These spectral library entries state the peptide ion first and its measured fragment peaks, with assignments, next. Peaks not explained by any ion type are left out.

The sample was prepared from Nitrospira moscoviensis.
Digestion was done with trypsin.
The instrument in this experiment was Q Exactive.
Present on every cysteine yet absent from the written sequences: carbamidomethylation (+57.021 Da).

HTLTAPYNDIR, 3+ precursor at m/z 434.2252
110.071 <52> "imm. H"
136.075 <21> "imm. Y"
158.092 <10> "y1-17"
175.118 <39> "y1"
239.113 <16> "b2"
288.201 <100> "y2"
352.196 <7> "b3"
380.679 <12> "y6-17^2"
506.270 <34> "b5-18"
517.269 <18> "y4"
524.279 <25> "b5"
680.330 <26> "y5"
Reliability: very high, 99%

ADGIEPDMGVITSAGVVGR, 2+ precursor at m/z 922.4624
175.118 <11> "y1"
187.071 <15> "b2"
213.085 <17> "PD internal"
244.091 <45> "b3"
331.208 <10> "y3"
401.144 <10> "PDMG internal"
645.364 <19> "y7"
746.415 <38> "y8"
859.504 <56> "y9"
958.564 <21> "y10"
1015.578 <39> "y11"
1146.625 <25> "y12"
1358.704 <100> "y14"
1487.733 <13> "y15"
Reliability: very high, 99%

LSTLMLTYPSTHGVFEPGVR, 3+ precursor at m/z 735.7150
158.092 <7> "y1-17"
173.128 <38> "a2"
175.118 <42> "y1"
183.112 <18> "b2-18"
187.143 <33> "TL-28 internal"
195.087 <7> "HG internal"
197.127 <12> "TL-18 internal"
201.123 <23> "b2"
215.137 <32> "TL internal"
217.136 <34> "LM-28 internal"
245.130 <26> "LM internal"
254.148 <8> "PGV internal"
284.159 <87> "b3-18"
302.171 <28> "b3"
328.166 <30> "TLM-18 internal"
346.179 <21> "TLM internal"
387.260 <10> "a4"
395.203 <11> "THGV internal"
397.244 <14> "b4-18"
411.232 <11> "y4-17"
415.255 <7> "b4"
428.261 <87> "y4"
499.261 <23> "y9^2"
549.788 <11> "y10^2"
550.287 <13> "y10^2 M+1"
557.300 <9> "y5"
593.308 <17> "y11^2"
641.830 <100> "y12^2"
704.371 <32> "y6"
723.360 <28> "y13^2"
773.884 <16> "y14^2"
803.439 <16> "y7"
860.457 <72> "y8"
895.946 <8> "y16^2"
997.524 <26> "y9"
1098.573 <9> "y10"
1185.594 <26> "y11"
1282.648 <81> "y12"
Reliability: very high, 99%